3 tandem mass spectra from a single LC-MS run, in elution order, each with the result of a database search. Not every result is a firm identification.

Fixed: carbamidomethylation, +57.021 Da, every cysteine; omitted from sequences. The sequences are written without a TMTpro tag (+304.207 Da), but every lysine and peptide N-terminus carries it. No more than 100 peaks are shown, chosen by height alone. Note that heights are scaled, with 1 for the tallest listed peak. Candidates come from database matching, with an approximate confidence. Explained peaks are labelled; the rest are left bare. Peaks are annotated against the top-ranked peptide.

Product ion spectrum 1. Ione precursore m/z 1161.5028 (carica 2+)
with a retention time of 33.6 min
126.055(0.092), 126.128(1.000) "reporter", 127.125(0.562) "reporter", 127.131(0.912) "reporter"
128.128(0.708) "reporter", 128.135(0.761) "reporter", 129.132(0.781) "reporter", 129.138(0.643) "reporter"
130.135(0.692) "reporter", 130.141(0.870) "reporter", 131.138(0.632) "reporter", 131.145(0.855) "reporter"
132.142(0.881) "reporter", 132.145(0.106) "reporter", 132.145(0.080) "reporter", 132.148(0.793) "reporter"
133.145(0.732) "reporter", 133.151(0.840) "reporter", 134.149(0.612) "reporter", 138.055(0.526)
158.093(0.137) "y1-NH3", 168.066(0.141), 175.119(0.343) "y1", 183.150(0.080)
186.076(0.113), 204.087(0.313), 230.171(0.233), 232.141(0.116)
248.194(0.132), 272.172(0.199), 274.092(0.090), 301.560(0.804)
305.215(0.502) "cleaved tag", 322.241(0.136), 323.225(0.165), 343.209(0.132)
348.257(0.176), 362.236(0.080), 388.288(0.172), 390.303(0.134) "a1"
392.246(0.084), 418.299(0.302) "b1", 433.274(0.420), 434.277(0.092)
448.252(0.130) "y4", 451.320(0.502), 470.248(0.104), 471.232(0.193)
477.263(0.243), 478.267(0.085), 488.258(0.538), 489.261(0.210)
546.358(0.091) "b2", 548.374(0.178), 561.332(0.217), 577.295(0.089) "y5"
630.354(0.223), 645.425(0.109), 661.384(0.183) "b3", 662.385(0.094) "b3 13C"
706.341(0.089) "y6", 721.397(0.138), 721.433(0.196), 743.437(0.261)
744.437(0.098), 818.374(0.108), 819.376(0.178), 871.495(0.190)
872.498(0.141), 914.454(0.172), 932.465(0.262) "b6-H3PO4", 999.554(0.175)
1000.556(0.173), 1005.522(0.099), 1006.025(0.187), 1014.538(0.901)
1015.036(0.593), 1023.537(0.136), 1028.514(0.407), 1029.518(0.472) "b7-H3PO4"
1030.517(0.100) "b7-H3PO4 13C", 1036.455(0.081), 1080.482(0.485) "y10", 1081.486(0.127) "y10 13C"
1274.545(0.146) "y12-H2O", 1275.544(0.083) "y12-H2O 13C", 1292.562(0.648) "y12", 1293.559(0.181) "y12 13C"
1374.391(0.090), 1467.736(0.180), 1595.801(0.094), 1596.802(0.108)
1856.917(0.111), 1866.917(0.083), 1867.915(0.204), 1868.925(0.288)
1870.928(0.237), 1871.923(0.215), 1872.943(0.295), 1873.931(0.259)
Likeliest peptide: LQDS(ph)SDPDTGSEEEVSSR, 0.50 or LQDSS(ph)DPDTGSEEEVSSR, 0.45
Positional isomers that this scan does not fully resolve.

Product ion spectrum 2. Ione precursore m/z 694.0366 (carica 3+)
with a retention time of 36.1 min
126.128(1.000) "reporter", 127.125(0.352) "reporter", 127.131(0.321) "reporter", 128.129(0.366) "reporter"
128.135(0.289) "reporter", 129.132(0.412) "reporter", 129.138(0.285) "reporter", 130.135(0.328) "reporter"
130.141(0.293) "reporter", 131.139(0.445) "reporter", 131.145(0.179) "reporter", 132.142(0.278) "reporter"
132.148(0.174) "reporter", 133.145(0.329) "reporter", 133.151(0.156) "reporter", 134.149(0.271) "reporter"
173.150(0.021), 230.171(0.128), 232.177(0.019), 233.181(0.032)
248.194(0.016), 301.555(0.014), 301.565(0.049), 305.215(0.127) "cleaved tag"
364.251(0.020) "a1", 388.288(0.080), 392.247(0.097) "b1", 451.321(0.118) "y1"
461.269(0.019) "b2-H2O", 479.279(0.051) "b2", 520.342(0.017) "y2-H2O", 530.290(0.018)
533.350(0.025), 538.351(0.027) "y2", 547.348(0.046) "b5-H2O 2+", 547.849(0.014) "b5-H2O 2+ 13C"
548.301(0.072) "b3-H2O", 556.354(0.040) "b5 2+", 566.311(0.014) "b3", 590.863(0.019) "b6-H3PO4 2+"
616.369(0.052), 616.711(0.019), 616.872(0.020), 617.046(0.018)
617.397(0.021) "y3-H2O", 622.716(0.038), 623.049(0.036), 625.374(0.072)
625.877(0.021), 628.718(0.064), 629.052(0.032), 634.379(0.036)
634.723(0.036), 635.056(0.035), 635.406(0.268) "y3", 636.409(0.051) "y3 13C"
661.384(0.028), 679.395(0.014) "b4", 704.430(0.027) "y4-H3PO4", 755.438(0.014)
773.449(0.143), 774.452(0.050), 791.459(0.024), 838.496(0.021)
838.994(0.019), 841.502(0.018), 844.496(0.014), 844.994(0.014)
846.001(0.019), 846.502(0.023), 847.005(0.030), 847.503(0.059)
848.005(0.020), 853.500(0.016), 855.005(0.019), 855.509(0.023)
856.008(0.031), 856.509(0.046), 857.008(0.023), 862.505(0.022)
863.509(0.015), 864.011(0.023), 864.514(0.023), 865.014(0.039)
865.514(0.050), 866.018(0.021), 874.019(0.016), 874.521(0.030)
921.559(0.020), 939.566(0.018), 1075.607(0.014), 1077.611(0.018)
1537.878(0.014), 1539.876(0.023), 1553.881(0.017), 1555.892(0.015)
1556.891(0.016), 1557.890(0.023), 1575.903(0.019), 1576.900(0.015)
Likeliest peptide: SSSLKS(ph)S(ph)PSK, 0.95
Modifications: phosphorylation on S6 and phosphorylation on S7
Monoisotopic mass: 2079.0836 Da

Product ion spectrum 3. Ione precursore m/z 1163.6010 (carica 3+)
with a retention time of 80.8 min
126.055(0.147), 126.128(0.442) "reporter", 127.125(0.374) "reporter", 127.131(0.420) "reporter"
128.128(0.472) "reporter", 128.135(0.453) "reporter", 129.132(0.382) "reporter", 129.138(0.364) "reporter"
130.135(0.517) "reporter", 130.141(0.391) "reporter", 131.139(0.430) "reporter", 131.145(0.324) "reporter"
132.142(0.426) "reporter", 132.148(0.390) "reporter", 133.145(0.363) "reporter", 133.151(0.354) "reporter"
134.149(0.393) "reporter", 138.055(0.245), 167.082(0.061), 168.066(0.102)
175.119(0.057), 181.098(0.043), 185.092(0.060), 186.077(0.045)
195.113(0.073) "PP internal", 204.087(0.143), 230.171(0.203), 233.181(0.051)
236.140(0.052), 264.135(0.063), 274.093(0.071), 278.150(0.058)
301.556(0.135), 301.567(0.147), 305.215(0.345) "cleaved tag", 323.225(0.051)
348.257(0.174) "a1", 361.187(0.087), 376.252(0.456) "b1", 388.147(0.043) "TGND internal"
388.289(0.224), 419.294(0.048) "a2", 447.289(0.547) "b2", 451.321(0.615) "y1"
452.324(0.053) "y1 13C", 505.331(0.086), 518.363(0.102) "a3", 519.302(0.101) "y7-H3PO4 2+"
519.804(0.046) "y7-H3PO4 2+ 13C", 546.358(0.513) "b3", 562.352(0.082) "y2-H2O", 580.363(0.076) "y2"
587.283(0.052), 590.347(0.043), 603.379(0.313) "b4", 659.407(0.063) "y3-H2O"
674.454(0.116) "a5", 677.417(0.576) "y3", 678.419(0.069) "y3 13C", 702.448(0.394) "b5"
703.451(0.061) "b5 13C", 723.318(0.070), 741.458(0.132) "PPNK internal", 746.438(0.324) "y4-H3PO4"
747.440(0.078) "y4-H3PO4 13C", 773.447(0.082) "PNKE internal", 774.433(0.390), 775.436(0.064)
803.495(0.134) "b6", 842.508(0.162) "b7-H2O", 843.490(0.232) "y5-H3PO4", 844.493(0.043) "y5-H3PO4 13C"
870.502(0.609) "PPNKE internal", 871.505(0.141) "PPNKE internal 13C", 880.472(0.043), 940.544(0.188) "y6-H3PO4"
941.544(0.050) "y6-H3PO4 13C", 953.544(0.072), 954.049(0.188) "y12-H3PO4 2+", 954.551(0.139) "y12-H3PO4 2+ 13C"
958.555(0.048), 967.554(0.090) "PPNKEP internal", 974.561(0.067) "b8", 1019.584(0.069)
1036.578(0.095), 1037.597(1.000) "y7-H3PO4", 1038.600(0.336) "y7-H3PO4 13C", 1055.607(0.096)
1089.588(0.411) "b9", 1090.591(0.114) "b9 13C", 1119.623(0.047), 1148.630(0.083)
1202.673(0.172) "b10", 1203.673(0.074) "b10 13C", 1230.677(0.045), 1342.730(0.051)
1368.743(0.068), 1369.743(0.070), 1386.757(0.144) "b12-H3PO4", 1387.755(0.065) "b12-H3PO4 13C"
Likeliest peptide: AAVGVTGNDITT(ph)PPNKEPPPS(ph)PEK, 0.85 or AAVGVTGNDIT(ph)TPPNKEPPPS(ph)PEK, 0.15
Positional isomers that this scan does not fully resolve.
Modifications: phosphorylation on T12 and phosphorylation on S21
Monoisotopic mass: 3487.7823 Da

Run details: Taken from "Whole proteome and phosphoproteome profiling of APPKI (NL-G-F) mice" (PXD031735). Taxonomy: Mus musculus. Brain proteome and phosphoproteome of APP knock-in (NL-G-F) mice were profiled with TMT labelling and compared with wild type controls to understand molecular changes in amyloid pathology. Sample details: material: brain. For digestion, trypsin was used. Acquisition details: instrument Q Exactive HF, fragmentation HCD.